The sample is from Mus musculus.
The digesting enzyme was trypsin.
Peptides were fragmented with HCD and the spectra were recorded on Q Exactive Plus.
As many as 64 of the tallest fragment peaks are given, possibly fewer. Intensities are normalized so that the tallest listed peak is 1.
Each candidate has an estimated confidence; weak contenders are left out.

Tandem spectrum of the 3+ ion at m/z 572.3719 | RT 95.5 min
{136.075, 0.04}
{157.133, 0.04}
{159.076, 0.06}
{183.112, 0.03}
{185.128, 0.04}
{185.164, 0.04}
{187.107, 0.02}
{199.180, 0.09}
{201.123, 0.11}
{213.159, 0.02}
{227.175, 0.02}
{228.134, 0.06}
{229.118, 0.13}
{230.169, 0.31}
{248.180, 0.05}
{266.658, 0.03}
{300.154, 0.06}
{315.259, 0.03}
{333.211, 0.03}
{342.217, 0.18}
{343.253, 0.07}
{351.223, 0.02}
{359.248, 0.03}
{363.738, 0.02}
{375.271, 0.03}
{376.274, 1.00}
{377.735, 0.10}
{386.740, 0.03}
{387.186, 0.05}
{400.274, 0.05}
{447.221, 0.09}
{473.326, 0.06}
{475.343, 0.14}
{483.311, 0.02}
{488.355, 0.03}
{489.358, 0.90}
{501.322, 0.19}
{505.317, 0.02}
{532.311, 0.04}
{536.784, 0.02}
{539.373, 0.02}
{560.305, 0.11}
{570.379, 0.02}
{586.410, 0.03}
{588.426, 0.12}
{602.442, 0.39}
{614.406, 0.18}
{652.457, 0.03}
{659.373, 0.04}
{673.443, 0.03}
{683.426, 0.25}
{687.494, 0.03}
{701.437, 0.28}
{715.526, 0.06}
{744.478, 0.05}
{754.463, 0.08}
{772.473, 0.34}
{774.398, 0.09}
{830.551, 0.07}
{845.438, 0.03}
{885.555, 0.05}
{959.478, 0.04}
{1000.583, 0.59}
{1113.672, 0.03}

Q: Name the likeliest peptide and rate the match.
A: [TMT6plex]-LGTLSALDILIK[TMT6plex] - 99%

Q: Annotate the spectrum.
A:
- 376.27: y1
- 489.36: y2
- 1000.58: b8
- 602.44: y3
- 772.47: b6
- 230.17: cleaved tag
- 701.44: b5
- 683.43: b5-H2O
- 501.32: b3
- 614.41: b4
- 229.12: int LD
- 201.12: int LS
- 199.18: int IL-CO
- 754.46: b6-H2O
- 343.25: b1
- 830.55: y5
- 473.33: a3
- 300.15: int ALD
- 159.08: int GT
- 715.53: y4
- 387.19: int SALD
- 744.48: a6
- 885.56: b7
- 400.27: b2
- 185.13: int AL
- 157.13: int AL-CO
- 183.11: int LS-H2O
- 1113.67: b9
- 673.44: a5
- 586.41: a4
- 315.26: a1
- 359.25: y1-NH3
- 227.18: int IL
- 483.31: b3-H2O

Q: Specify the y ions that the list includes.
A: y1, y2, y3, y4 and y5.